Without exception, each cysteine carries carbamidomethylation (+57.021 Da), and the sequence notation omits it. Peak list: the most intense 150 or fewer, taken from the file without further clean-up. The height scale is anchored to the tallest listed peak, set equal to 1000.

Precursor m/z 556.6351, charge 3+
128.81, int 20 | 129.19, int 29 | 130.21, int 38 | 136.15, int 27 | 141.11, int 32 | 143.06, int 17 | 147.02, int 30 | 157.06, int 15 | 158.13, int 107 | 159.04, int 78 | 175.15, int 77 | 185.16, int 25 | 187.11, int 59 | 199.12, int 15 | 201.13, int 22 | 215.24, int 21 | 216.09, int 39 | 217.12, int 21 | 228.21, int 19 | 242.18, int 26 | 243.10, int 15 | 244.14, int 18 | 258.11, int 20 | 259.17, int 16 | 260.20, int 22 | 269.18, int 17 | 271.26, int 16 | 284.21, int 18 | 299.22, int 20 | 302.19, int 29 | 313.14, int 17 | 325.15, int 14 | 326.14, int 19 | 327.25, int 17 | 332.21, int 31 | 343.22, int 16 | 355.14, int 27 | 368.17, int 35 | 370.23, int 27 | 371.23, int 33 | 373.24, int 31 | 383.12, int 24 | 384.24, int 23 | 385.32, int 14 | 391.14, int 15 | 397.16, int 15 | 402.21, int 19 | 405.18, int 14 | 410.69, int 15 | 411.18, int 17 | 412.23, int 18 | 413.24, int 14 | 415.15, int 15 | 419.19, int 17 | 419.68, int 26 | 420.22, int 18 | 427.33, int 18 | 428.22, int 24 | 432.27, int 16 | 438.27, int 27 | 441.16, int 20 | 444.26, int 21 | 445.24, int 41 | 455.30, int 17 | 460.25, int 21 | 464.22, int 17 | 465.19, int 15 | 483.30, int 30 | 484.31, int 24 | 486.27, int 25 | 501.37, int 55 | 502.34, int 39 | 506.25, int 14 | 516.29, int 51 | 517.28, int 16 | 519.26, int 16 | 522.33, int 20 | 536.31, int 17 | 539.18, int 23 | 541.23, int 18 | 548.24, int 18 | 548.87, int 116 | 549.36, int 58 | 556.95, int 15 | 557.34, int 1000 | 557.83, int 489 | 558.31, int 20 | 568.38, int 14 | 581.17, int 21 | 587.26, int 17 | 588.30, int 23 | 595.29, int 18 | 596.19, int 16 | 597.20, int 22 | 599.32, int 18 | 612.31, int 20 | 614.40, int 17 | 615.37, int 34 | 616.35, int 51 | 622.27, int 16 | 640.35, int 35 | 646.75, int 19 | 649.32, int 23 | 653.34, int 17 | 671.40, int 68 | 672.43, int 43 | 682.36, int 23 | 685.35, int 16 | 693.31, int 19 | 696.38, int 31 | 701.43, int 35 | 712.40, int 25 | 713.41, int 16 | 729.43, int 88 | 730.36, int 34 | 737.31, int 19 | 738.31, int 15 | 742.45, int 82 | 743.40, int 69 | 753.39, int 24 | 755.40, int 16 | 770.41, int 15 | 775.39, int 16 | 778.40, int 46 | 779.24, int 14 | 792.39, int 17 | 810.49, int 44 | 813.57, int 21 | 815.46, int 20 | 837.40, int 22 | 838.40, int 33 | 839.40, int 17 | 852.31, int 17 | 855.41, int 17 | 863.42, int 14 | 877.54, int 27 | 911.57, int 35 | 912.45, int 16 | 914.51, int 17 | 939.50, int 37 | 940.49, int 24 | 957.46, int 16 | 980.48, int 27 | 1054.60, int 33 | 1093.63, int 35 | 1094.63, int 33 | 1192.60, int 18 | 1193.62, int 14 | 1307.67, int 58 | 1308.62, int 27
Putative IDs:
1. TNVGHMNTAAGIGALIK (0.99)
Modifications: none | Molecular formula: C71H122N22O22S | Precursor mass error: +0.6 ppm | Share of listed intensity explained: 10% | Protein match: Beta-ketoacyl synthase (Tery_3821, Q10Y09) | Location: 357-373
Assignments: y1 = 147.02, b2 = 216.09, y2-H2O = 242.18, y2 = 260.20, y3 = 373.24, b8++ = 428.22, y4 = 444.26, y5-H2O = 483.30, y5 = 501.37, y6 = 614.40, b6-H2O = 622.27, b6 = 640.35, y7 = 671.40, b7-NH3 = 737.31, y8 = 742.45, y9 = 813.57, b8 = 855.41, y10 = 914.51

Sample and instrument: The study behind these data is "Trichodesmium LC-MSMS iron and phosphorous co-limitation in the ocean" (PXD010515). Biological source: Trichodesmium erythraeum IMS101. The sample: strain: IMS101. The digest was prepared with trypsin. Measurements were performed with Orbitrap Fusion as the instrument. Fragment tolerance: 0.5 m/z.